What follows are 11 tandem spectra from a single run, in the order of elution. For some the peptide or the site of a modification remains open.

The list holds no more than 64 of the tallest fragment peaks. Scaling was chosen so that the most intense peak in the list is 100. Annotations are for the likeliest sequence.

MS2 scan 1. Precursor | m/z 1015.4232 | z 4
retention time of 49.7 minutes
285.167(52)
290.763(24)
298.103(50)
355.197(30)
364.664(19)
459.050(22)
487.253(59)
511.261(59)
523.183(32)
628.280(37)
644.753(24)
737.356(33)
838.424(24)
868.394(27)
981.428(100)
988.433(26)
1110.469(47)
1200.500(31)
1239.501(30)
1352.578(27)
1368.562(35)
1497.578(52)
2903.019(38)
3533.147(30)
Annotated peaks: b9 = 981.428, b5 = 511.261, y5 = 487.253, b3 = 285.167, b13 = 1497.578, b10 = 1110.469, b12 = 1368.562, b7 = 737.356, y3-H2O = 355.197, b11 = 1239.501, y10 = 988.433
Candidate: AGRPEPEEDEEEEKEEEKEEPEEGEEGEEGEGGEPK at M+2
Confidence: strong, 90%
Explained intensity: 58% | Bonds covered: 10 of 35 | Order not fixed by the main ion series: A1-R3, P4-E5, P6-E7, E8-D9, K14-E26, G27-E31, G32-K36

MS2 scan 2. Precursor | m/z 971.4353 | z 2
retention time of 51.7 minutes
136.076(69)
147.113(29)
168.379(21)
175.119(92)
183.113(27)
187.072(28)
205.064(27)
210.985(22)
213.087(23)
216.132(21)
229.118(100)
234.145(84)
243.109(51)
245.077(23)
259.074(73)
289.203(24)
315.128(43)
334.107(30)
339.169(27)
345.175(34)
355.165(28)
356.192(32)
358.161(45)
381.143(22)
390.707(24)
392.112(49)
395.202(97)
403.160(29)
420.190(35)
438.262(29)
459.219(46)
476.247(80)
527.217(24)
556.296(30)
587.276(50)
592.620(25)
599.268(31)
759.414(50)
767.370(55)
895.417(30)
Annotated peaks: b2 = 229.118, y2 = 234.145, y4 = 476.247, Y immonium = 136.076, y6 = 767.370, y5-NH3 = 587.276, DEM(+15.99) internal = 392.112, y4-NH3 = 459.219, b3 = 358.161, GEQ internal = 315.128, QQY internal = 420.190, y3-NH3 = 345.175, QVQ internal = 356.192, EM(+15.99)G internal = 334.107, y1 = 147.113, y2-H2O = 216.132
Candidate: IDEM(+15.99)GEQVQQYQNQSK at M+1
Confidence: weak, 50%
Other candidates: IDEM(+15.99)GEQVQ(+0.98)QYQNQSK - very weak, 20%; IDEM(+15.99)GEQ(+0.98)VQQYQNQSK - very weak, 15%
The 1 Da shift has two readings: isotope or deamidation.

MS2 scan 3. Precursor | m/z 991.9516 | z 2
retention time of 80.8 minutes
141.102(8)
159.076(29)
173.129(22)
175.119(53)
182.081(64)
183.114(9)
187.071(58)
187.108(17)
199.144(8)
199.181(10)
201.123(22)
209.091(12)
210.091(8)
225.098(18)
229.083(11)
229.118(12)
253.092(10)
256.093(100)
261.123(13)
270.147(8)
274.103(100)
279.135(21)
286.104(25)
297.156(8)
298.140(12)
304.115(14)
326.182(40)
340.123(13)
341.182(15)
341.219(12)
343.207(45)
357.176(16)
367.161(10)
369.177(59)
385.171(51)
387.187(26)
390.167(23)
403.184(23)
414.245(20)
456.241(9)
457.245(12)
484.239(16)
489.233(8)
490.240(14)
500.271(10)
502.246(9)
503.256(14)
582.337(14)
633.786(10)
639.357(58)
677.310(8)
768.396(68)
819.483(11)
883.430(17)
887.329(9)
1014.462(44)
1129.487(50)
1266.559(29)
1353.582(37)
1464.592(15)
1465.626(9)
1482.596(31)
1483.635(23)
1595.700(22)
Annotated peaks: b3-H2O = 256.093, b3 = 274.103, y8 = 768.396, b4-H2O = 369.177, b2 = 187.071, y7 = 639.357, y1 = 175.119, y11 = 1129.487, y3 = 343.207, y10 = 1014.462, y3-NH3 = 326.182, y13 = 1353.582, y12 = 1266.559, a2 = 159.076, b4 = 387.187, SL internal = 201.123, SL-CO internal = 173.129, y15 = 1595.700, y4 = 414.245, SH internal = 225.098, y9 = 883.430, y14-H2O = 1464.592, y6 = 582.337, SHD internal = 340.123, b5 = 500.271, HD internal = 253.092, y12^2+ = 633.786, SL-H2O internal = 183.114, GPAA internal = 297.156
Candidate: DASLIESHDMDEGPAAPAR at M+1
Confidence: very strong, 99%
Explained intensity: 64% | Bonds covered: 15 of 18 | Order not fixed by the main ion series: D1-A2, P14-A15, P17-A18

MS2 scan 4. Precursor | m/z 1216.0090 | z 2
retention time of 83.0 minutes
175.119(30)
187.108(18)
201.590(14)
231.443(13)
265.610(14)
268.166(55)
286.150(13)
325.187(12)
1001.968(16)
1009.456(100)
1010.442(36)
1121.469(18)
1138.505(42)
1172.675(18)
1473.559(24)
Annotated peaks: y10 = 1009.456, b3-H2O = 268.166, y11 = 1138.505, y1 = 175.119, y11-NH3 = 1121.469, b2 = 187.108, y2-NH3 = 286.150
Candidate: VSVVGGDDDGGGYDEPGGGYGSMQR
Confidence: weak, 60%

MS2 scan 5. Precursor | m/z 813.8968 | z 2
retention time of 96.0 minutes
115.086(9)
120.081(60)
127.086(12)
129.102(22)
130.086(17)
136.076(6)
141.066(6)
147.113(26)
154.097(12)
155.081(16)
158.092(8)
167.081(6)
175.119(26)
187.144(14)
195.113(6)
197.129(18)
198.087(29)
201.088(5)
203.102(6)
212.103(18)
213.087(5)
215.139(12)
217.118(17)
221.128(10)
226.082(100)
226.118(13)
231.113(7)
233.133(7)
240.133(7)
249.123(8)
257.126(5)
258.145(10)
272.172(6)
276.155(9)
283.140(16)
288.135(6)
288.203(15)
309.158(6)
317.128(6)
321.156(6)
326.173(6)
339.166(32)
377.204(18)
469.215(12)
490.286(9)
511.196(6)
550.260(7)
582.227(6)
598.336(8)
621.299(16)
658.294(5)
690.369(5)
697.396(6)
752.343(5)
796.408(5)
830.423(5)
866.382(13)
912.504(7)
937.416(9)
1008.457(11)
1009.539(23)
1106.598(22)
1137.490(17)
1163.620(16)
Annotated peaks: b2 = 226.082, b3 = 339.166, a2 = 198.087, y1 = 147.113, y1-H2O = 129.102, y3 = 377.204, y1-NH3 = 130.086, b11 = 1137.490, b6 = 621.299, PNA internal = 283.140, b8 = 866.382, b10 = 1008.457, y2-H2O = 258.145, y2 = 276.155, b9 = 937.416, y4 = 490.286, b5 = 550.260, b3-H2O = 321.156, NAM internal = 317.128, y6 = 690.369, NAA internal = 257.126, b7 = 752.343
Candidate: QD(-18.01)LPNAMNAAEITEK
Confidence: strong, 85%
Explained intensity: 45% | Bonds covered: 12 of 14 | Order not fixed by the main ion series: Q1-D2, P4-N5

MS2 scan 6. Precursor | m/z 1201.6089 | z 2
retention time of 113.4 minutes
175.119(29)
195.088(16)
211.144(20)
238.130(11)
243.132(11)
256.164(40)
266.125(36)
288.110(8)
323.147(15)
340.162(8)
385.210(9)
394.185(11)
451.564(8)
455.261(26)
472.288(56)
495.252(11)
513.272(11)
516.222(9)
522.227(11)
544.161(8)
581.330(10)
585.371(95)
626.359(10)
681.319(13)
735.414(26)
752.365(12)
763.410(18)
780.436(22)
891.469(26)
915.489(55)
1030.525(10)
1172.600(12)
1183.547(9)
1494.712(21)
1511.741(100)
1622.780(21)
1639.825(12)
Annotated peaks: y15 = 1511.741, y5 = 585.371, y4 = 472.288, y9 = 915.489, b3 = 256.164, HQ internal = 266.125, y1 = 175.119, b9 = 891.469, a8 = 735.414, y4-NH3 = 455.261, y15-NH3 = 1494.712, y16-NH3 = 1622.780, IP internal = 211.144, b8 = 763.410, GH internal = 195.088, GHQ internal = 323.147, y12 = 1172.600, y16 = 1639.825, LE internal = 243.132, AGHQ internal = 394.185, HQ-CO internal = 238.130, b7 = 626.359, y10 = 1030.525, QPN internal = 340.162
Candidate: AALLEAGHQPNQAADTGGDIPLSR
Confidence: strong, 90%
Explained intensity: 83% | Bonds covered: 10 of 23 | Order not fixed by the main ion series: A1-L3, L4-G7, P10-Q12, T16-D19, P21-S23

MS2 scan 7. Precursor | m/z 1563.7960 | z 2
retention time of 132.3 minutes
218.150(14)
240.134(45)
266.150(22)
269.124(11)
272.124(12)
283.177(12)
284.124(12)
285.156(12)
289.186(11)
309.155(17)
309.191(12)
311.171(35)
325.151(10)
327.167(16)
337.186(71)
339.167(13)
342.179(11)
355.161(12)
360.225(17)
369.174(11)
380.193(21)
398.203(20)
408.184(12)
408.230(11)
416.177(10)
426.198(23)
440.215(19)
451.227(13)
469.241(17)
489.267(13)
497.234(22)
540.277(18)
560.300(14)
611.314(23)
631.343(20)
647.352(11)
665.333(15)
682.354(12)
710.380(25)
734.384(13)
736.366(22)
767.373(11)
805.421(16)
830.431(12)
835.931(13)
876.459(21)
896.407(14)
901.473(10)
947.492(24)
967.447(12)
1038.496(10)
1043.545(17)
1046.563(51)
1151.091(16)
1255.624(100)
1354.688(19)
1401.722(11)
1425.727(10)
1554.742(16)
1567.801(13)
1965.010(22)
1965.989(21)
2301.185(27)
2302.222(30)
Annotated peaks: y14 = 1255.624, AAPP internal = 337.186, APA internal = 240.134, APAA internal = 311.171, y26 = 2301.185, b5-H2O = 426.198, b6-H2O = 497.234, APP internal = 266.150, b9-H2O = 736.366, y22 = 1965.010, y7 = 631.343, APTQ internal = 398.203, y15 = 1354.688, PTQAAA internal = 540.277, y12 = 1043.545, y4 = 360.225, PTQ-H2O internal = 309.155, PTQAA internal = 469.241, PTQ internal = 327.167, y26^2+ = 1151.091, b8-H2O = 665.333, y6 = 560.300, y2 = 218.150, b4-H2O = 339.167, y5 = 489.267, y18 = 1567.801, PDA internal = 284.124, y9 = 830.431, PDAA internal = 355.161, AAAA internal = 285.156, AAE internal = 272.124, y3 = 289.186, QAAA internal = 342.179, y10 = 901.473, y16 = 1425.727
Candidate: EVGASAPAAAPPAAPTQAAAAVPDAAAQAAAEAAAK at M+1
Confidence: strong, 90%
Explained intensity: 61% | Bonds covered: 15 of 35 | Order not fixed by the main ion series: E1-A10, P11-A14, P15-A18, P23-D24, Q28-A29, A35-K36

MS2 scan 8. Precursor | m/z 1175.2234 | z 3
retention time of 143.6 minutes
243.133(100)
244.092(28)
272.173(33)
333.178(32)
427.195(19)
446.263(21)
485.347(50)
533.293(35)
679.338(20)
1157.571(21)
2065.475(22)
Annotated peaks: b2 = 243.133, y5 = 533.293, y3 = 333.178, EN internal = 244.092, y4 = 446.263, y6-NH3 = 679.338
Candidate: IELENEPAFC(+57.02)GLGPSHAAVGMNNQAAFYSLGEK at M+2
Confidence: very weak, 25%
Other candidates: IELEN(+0.98)EPAFC(+57.02)GLGPSHAAVGMNNQAAFYSLGEK at M+1 - very weak, 10%; IELENEPAFC(+57.02)GLGPSHAAVGMNN(+0.98)QAAFYSLGEK at M+1 - very weak, 10%; IELENEPAFC(+57.02)GLGPSHAAVGMN(+0.98)NQAAFYSLGEK at M+1 - very weak, 10%
The 1 Da shift has two readings: isotope or deamidation.

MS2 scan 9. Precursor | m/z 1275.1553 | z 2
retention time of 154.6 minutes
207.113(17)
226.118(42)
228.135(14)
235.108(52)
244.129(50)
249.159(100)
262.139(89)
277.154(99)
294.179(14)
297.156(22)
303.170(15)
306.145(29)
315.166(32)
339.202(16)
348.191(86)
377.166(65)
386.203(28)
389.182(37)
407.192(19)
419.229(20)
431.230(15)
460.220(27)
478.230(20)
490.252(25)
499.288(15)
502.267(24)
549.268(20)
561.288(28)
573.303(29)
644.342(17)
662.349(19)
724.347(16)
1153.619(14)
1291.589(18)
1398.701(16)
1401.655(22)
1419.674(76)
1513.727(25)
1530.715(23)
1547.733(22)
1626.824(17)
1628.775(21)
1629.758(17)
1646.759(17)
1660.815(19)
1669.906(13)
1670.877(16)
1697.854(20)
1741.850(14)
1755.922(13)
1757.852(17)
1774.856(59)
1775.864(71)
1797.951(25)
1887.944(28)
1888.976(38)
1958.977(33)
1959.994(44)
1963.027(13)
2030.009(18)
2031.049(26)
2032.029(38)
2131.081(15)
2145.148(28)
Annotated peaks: no ion series assigned
Candidate: unidentified

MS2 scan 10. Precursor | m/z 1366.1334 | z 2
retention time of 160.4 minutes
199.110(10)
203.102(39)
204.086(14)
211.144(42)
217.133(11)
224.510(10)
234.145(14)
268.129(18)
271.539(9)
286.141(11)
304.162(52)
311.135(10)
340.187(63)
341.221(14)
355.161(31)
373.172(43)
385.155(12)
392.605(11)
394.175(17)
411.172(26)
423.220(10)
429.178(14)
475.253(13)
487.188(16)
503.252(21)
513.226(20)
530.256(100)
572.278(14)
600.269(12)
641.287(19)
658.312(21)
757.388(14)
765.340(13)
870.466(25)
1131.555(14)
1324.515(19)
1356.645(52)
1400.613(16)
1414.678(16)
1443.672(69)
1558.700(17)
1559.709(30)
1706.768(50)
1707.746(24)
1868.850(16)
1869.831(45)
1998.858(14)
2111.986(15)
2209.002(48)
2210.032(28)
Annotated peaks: y4 = 530.256, y12 = 1443.672, PLE internal = 340.187, y11 = 1356.645, y2 = 304.162, b4-H2O = 373.172, PL internal = 211.144, b2 = 203.102, QPE internal = 355.161, y13 iso1 = 1559.709, y7 = 870.466, PLEY internal = 503.252, y5 = 658.312, y4-NH3 = 513.226, y5-NH3 = 641.287, y13 = 1558.700, PEME internal = 487.188, y15 = 1868.850, y6 = 757.388, PLEYFD internal = 765.340, PEMEL internal = 600.269, b3-H2O = 286.141
Candidate: TTTSMPLEYFDSPEMELVQPEER at M+2
Confidence: strong, 90%
Explained intensity: 59% | Bonds covered: 10 of 22 | Order not fixed by the main ion series: T3-E8, Y9-F10, P13-E16, P20-E21, E22-R23

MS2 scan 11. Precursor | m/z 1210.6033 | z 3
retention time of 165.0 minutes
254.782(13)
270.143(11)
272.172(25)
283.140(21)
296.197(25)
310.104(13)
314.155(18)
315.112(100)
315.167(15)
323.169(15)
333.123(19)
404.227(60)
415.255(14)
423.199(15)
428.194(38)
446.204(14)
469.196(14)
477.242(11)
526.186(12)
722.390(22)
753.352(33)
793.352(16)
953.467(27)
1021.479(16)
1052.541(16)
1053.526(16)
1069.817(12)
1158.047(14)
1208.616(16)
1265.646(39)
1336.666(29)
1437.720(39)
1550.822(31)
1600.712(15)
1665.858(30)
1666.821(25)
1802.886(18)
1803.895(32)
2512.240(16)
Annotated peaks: b3-H2O = 315.112, y4 = 404.227, y13 = 1265.646, y15 = 1437.720, b4-H2O = 428.194, y7 = 753.352, y18 iso1 = 1803.895, y16 = 1550.822, y17 = 1665.858, y14 = 1336.666, y9 = 953.467, b3 = 333.123, y18 = 1802.886, y12 = 1208.616, y10 = 1052.541, GLHD internal = 423.199, b4 = 446.204, SLIT internal = 415.255, y9^2+ = 477.242
Candidate: NMSLITLAAQQGGDGAGAGLHDITAGGVVTVSFDATGR at M+1
Confidence: weak, 50%
Other candidates: NMSLITLAAQ(+0.98)QGGDGAGAGLHDITAGGVVTVSFDATGR - very weak, 20%; NMSLITLAAQQ(+0.98)GGDGAGAGLHDITAGGVVTVSFDATGR - very weak, 20%
The 1 Da shift has two readings: isotope or deamidation.

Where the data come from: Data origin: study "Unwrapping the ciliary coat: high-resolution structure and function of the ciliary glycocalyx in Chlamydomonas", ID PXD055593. organism=Chlamydomonas reinhardtii. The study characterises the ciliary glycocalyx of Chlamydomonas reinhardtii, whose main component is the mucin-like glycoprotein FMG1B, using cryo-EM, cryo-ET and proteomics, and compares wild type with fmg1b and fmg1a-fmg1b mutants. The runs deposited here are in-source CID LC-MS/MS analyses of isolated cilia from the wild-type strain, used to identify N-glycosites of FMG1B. The enzyme used for digestion was trypsin. Setup: Q Exactive HF, HCD.